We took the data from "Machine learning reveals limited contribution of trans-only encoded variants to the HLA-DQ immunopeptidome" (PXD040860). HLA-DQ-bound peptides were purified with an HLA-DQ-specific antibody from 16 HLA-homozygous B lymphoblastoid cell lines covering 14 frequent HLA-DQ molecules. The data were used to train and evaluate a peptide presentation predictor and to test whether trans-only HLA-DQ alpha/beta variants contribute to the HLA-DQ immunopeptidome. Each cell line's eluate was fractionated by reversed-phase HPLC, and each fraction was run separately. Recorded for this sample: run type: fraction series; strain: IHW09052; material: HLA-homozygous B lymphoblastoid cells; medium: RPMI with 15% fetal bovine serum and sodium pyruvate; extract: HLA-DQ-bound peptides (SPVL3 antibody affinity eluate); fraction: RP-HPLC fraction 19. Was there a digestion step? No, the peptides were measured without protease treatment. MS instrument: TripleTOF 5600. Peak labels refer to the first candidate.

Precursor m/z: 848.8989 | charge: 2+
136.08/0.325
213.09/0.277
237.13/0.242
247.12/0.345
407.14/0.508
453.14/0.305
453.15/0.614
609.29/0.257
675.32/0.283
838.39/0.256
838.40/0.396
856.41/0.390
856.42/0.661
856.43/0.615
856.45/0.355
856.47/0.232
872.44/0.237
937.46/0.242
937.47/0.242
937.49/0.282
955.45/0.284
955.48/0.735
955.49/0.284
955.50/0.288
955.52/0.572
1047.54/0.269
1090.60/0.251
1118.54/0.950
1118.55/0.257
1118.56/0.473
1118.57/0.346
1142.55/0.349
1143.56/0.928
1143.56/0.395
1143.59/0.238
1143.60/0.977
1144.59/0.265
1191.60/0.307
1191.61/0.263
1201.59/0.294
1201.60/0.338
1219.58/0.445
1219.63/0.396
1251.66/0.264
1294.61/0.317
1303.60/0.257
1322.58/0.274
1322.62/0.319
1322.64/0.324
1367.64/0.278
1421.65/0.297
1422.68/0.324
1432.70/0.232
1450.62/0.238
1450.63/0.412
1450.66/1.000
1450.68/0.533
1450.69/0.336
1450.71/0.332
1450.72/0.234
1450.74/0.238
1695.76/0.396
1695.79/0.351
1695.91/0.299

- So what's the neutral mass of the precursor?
  1695.783 Da. Working: subtract the proton mass 1.00728 from the m/z, then multiply by 2.

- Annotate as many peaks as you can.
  [(247.12, "y2 +VE"), (1367.64, "y12"), (856.42, "b8"), (955.48, "b9 +V"), (1118.55, "b10 +Y"), (1219.58, "b11 +T"), (1322.62, "b12 +C"), (1450.66, "b13 +Q"), (675.32, "y12-H2O++"), (213.09, "b2-H2O"), (838.40, "b8-H2O"), (937.47, "b9-H2O"), (1201.59, "b11-H2O"), (1191.60, "a11"), (1294.61, "a12"), (136.08, "Imm-Y")]

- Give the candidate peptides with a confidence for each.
  ETVPRSGEVYTCQVE
Estimated probability: 99%

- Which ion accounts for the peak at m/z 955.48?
  The ion observed at m/z 955.48 is b9. It represents the first 9 residues (ETVPRSGEV), charge 1+.